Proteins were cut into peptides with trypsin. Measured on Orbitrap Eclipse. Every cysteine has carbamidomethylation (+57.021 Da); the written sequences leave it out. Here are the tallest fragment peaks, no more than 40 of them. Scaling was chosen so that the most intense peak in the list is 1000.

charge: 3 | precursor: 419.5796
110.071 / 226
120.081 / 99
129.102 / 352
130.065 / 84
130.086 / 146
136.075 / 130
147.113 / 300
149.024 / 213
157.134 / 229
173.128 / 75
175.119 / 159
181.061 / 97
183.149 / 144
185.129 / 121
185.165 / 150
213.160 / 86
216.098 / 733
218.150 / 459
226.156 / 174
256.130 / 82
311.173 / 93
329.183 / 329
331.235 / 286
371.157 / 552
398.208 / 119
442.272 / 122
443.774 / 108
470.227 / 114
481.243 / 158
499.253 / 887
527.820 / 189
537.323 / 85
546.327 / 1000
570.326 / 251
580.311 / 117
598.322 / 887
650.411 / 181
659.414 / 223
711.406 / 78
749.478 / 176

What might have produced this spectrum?
1. KPSADVLSQIAK, confident, 99%

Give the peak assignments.
147.11	y1 +K
218.15	y2 +A
331.24	y3 +I
546.33	y5 +SQ
659.41	y6 +L
226.16	b2 +KP
499.25	b5 +SAD
598.32	b6 +V
711.41	b7 +L
129.10	y1-H2O
130.09	y1-NH3
442.27	y4-NH3
481.24	b5-H2O
580.31	b6-H2O
570.33	a6
157.13	int IA-CO
185.13	int IA
185.17	int VL-CO
213.16	int VL
216.10	int SQ
256.13	int PSA
311.17	int LSQ-H2O
329.18	int LSQ
371.16	int PSAD
470.23	int PSADV

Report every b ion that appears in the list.
b2, b5, b6 and b7.

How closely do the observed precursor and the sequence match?
Calculated m/z 419.5785 implies an error of +2.7 ppm.

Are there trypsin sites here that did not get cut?
Zero missed sites.

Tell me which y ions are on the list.
y1, y2, y3, y5 and y6.